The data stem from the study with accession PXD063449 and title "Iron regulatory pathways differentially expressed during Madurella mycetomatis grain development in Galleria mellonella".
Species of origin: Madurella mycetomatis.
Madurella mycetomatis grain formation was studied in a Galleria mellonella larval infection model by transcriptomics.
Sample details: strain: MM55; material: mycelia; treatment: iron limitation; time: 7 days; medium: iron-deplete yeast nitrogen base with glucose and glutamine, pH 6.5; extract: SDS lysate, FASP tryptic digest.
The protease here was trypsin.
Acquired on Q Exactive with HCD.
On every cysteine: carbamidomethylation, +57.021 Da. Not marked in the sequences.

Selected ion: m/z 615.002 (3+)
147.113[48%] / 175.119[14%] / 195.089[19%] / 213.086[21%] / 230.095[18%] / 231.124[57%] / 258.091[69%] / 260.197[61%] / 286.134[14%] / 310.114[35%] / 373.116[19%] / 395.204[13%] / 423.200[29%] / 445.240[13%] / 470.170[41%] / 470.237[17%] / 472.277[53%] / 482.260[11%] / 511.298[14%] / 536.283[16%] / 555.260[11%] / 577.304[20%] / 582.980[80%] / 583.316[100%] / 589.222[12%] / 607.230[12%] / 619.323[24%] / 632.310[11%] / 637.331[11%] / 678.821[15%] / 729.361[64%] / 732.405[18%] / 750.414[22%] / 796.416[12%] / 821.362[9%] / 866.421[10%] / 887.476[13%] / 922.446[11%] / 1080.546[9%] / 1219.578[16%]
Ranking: {"VKHGDIITIHPCPDIK": "fairly confident"}
Bond coverage: 7 of 15
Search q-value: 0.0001
Protein: Cell division control protein 48 (MMYC01_207717, A0A175VYV0)
Organism: Madurella mycetomatis
Neutral mass: 1841.984 Da
Annotation:
147.11	y_1
260.20	y_2
310.11	internal HGD
373.12	internal CPD
423.20	internal HGDI
470.17	internal PCPD
472.28	y_4
632.31	y_5
729.36	y_6
866.42	y_7
1080.55	y_9